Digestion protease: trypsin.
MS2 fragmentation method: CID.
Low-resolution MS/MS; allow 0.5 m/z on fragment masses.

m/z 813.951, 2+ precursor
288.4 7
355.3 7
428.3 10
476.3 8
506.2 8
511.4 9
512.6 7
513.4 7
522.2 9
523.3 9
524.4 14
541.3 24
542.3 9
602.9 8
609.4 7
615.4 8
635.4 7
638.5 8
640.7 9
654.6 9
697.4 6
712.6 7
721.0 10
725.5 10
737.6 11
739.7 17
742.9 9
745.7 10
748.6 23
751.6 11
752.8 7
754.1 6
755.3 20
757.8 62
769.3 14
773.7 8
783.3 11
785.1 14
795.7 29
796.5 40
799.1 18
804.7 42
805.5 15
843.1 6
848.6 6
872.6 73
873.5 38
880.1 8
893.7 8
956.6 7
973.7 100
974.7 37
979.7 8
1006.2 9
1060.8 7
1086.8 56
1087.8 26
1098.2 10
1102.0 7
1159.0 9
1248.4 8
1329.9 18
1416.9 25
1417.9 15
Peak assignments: 476.3 is y4 | 872.6 is y8 | 973.7 is y9 +T | 1086.8 is y10 +I | 1329.9 is y12 +NE | 1416.9 is y13 +S | 757.8 is y14++ +P | 541.3 is b5 | 654.6 is b6 +I | 956.6 is y9-NH3 | 748.6 is y14-H2O++ | 524.4 is b5-NH3 | 737.6 is b7-H2O | 804.7 is parent-H2O++ | 542.3 is b5 13C | 873.5 is y8 13C | 974.7 is y9 13C | 1087.8 is y10 13C | 1417.9 is y13 13C
Possible sequences:
#1 IPSNEITPSIVELSK (0.99)
Formula: C72H123N17O25 | Calculated mass: 1625.8876 Da | Cleavages seen: 7 of 14 | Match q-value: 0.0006